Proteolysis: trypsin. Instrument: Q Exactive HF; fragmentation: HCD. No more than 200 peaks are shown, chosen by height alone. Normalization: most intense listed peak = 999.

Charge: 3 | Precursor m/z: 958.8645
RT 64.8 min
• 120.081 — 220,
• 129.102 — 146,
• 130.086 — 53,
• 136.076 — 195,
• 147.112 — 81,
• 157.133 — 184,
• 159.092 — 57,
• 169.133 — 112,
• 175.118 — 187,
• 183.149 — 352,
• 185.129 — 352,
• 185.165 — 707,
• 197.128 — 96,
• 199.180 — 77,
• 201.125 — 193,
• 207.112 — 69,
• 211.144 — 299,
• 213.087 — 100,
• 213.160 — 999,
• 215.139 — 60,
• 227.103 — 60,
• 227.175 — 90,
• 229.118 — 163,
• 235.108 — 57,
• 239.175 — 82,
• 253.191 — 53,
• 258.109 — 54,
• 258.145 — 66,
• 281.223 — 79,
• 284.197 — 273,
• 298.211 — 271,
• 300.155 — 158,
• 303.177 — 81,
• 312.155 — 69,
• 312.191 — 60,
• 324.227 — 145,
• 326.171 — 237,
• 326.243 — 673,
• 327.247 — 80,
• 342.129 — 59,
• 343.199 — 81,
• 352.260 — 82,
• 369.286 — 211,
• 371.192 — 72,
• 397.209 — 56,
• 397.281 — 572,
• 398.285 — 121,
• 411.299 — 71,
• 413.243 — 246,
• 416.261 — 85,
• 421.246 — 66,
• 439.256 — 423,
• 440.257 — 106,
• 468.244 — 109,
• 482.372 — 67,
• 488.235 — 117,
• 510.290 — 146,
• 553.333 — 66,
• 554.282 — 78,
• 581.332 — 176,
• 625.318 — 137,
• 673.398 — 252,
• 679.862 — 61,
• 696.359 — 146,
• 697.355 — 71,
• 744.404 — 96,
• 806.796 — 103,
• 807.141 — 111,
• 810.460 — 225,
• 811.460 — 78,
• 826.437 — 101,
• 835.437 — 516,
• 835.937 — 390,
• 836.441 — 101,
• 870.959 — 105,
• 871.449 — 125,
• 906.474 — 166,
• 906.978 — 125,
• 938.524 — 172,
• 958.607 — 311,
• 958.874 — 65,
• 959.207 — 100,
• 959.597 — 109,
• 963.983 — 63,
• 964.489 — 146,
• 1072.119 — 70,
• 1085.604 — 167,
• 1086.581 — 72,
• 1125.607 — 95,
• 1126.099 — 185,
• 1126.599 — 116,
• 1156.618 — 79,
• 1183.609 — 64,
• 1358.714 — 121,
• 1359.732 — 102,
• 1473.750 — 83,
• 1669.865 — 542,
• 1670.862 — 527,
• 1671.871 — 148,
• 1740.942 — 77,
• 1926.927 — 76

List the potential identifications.
LVLAIDPLLDAAPVDTTAFQHGSLLQR - 99%

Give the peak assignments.
175.118 is y1, 303.177 is y2, 416.261 is y3, 673.398 is y6, 810.460 is y7, 938.524 is y8, 1156.618 is y10, 1358.714 is y12, 679.862 is y12^2, 1473.750 is y13, 1669.865 is y15, 835.437 is y15^2, 870.959 is y16^2, 906.474 is y17^2, 963.983 is y18^2, 1125.607 is y21^2, 213.160 is b2, 326.243 is b3, 397.281 is b4, 826.437 is y15-H2O^2, 185.165 is a2, 369.286 is a4, 157.133 is internal-LA-CO, 169.133 is internal-PV-CO, 183.149 is internal-PL-CO, 185.129 is internal-LA, 197.128 is internal-PV, 199.180 is internal-LL-CO, 201.125 is internal-SL, 211.144 is internal-PL, 213.087 is internal-DP, 227.175 is internal-LL, 229.118 is internal-ID, 258.109 is internal-DAA, 258.145 is internal-GSL, 284.197 is internal-VLA, 298.211 is internal-LAI, 300.155 is internal-AID, 312.155 is internal-PVD, 324.227 is internal-PLL, 326.171 is internal-IDP, 371.192 is internal-LDAA, 397.209 is internal-AIDP, 413.243 is internal-LAID, 439.256 is internal-IDPL, 510.290 is internal-PLLDA, 581.332 is internal-PLLDAA, 120.081 is imm F, 327.247 is b3 iso1, 398.285 is b4 iso1, 440.257 is internal-IDPL iso1, 811.460 is y7 iso1, 835.937 is y15^2 iso1, 836.441 is y15^2 iso2, 906.978 is y17^2 iso1, 1670.862 is y15 iso1, 1671.871 is y15 iso2

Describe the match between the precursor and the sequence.
The deviation from the calculated m/z of 958.8623 is +2.3 ppm.

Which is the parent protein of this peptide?
Pyridine nucleotide-disulfide oxidoreductase domain-containing protein 2 (Pyroxd2, Q3U4I7), residues 169 to 195.

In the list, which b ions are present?
b2, b3 and b4.